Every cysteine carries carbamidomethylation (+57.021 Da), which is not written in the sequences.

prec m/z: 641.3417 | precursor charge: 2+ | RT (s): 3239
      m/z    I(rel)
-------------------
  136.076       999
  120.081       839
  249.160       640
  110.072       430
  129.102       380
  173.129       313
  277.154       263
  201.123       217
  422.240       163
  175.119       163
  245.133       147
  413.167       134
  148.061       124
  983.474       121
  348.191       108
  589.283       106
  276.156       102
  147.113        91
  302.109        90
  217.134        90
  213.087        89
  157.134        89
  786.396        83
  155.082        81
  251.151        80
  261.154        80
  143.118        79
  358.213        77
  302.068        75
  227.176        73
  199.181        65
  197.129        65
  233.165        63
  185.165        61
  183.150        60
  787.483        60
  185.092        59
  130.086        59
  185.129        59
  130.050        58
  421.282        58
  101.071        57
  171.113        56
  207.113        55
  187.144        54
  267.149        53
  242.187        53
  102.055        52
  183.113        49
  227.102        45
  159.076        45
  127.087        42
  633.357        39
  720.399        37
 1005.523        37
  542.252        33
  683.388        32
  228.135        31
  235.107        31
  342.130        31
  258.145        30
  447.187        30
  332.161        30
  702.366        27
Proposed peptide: YLAVDSPFLKE
Estimated confidence: 60%
Peak annotations:
102.055 immonium E
120.081 immonium F
130.050 y1-H2O
136.076 immonium Y
143.118 AV-CO internal
148.061 y1
157.134 LA-CO internal
171.113 AV internal
185.092 SP internal
185.129 LA internal
242.187 LK internal
249.160 a2
258.145 y2-H2O
276.156 y2
277.154 b2
332.161 SPF internal
348.191 b3
358.213 PFL internal
447.187 DSPF internal
633.357 y5
720.399 y6
1005.523 y9

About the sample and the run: This sample is of Mus musculus origin. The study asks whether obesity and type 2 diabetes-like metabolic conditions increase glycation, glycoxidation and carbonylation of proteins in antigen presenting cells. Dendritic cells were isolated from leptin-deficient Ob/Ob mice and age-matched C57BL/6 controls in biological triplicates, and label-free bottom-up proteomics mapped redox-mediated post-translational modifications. The enzyme used for digestion was trypsin. Instrument | Q Exactive HF.